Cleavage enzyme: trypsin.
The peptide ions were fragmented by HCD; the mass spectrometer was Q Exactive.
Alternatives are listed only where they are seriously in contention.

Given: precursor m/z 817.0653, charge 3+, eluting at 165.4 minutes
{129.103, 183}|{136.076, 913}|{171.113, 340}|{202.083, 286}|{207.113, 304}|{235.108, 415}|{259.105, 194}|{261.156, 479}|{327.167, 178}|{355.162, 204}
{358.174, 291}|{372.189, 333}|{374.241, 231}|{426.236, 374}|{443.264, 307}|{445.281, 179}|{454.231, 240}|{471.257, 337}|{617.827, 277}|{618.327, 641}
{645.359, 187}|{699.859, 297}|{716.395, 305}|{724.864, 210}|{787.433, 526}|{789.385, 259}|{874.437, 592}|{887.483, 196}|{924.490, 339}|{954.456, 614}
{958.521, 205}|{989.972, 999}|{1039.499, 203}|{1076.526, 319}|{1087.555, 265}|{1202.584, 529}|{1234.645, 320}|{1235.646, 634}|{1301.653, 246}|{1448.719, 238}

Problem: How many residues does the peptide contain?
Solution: Length: 24 residues.

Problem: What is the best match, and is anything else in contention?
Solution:
#1 LGSNVAC[Carbamidomethyl]GLEFVDYHAAAEALGGK (confidence 0.99)

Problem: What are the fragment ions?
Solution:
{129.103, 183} y1-H2O|{136.076, 913} Y immonium|{171.113, 340} b2|{202.083, 286} int SN|{207.113, 304} ?|{235.108, 415} ?|{259.105, 194} int GSN|{261.156, 479} y3|{327.167, 178} ?|{355.162, 204} b4-NH3
{358.174, 291} int GSNV|{372.189, 333} b4|{374.241, 231} y4|{426.236, 374} ?|{443.264, 307} a5|{445.281, 179} y5|{454.231, 240} b5-NH3|{471.257, 337} b5|{617.827, 277} ?|{618.327, 641} ?
{645.359, 187} y7|{699.859, 297} ?|{716.395, 305} y8|{724.864, 210} y14²⁺|{787.433, 526} y9|{789.385, 259} y15²⁺|{874.437, 592} y17²⁺|{887.483, 196} ?|{924.490, 339} y10|{954.456, 614} y18²⁺
{958.521, 205} ?|{989.972, 999} y19²⁺|{1039.499, 203} y20²⁺|{1076.526, 319} ?|{1087.555, 265} y11|{1202.584, 529} y12|{1234.645, 320} ?|{1235.646, 634} ?|{1301.653, 246} y13|{1448.719, 238} y14

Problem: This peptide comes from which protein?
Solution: 2-hydroxyacyl-CoA lyase 2 (ILVBL, A0A8V0X9N1, Gallus gallus), residues 595 to 618.

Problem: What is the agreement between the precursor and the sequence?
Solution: The computed m/z is 817.0654; the error is therefore -0.1 ppm.